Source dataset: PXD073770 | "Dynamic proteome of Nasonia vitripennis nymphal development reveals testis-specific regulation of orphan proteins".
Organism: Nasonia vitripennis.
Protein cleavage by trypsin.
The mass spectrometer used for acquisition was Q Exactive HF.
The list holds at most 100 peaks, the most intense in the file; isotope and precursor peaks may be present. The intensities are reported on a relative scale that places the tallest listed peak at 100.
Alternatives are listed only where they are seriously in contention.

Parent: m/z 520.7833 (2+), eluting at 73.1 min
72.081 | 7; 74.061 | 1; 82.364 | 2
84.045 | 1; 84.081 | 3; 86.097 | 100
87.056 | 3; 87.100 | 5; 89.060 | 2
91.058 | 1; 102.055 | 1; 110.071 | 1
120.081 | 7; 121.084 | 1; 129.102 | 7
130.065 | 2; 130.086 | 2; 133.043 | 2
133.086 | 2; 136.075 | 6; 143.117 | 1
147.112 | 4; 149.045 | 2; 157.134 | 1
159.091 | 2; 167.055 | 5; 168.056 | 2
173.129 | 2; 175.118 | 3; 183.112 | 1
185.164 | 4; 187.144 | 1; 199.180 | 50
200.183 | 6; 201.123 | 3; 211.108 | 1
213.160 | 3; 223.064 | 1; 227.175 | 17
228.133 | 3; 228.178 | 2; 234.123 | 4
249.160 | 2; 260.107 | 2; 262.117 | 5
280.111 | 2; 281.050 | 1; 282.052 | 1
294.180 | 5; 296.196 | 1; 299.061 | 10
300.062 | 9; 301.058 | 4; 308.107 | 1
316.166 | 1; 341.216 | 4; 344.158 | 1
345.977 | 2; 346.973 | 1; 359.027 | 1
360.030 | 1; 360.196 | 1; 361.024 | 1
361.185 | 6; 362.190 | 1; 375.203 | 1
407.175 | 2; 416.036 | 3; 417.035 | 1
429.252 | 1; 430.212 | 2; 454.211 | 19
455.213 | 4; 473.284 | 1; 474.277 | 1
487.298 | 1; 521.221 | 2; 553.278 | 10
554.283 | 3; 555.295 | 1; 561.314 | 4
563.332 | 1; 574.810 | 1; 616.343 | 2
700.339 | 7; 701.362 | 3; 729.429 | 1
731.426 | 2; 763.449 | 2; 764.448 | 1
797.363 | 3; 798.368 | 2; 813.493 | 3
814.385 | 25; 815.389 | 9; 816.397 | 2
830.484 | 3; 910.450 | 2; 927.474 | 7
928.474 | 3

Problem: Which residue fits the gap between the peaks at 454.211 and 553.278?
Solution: Peak-to-peak difference 99.067; matches valine (V), residue mass 99.068.

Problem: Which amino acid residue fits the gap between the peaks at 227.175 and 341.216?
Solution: Measured gap 114.041 versus residue mass 114.043: a match to asparagine (N).

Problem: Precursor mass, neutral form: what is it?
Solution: By the relation M = (m/z − 1.00728) × 2, M is 1039.552 Da.

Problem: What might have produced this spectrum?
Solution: ILNFVC(cam)FK
P(correct): 99%

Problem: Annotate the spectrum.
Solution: 147.112: y1, 294.180: y2, 454.211: y3, 553.278: y4, 814.385: y6, 927.474: y7, 227.175: b2, 341.216: b3, 129.102: y1-H2O, 130.086: y1-NH3, 797.363: y6-NH3, 910.450: y7-NH3, 199.180: a2, 228.133: int(LN), 234.123: int(NF-CO), 260.107: int(VC(cam)), 262.117: int(NF), 280.111: int(C(cam)F-CO), 308.107: int(C(cam)F), 361.185: int(NFV), 375.203: int(LNF), 407.175: int(FVC(cam)), 72.081: imm. V, 84.081: imm. K-NH3, 86.097: imm. L/I, 87.056: imm. N, 120.081: imm. F, 133.043: imm. C(cam), 87.100: imm. L/I M+1, 121.084: imm. F M+1, 200.183: a2 M+1, 228.178: b2 M+1, 362.190: int(NFV) M+1, 455.213: y3 M+1, 554.283: y4 M+1, 798.368: y6-NH3 M+1, 815.389: y6 M+1, 816.397: y6 M+2, 928.474: y7 M+1

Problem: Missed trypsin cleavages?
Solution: No, none.

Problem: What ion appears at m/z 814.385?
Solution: That peak, m/z 814.385, is y6: the last 6 residues (NFVCFK), charge 1+.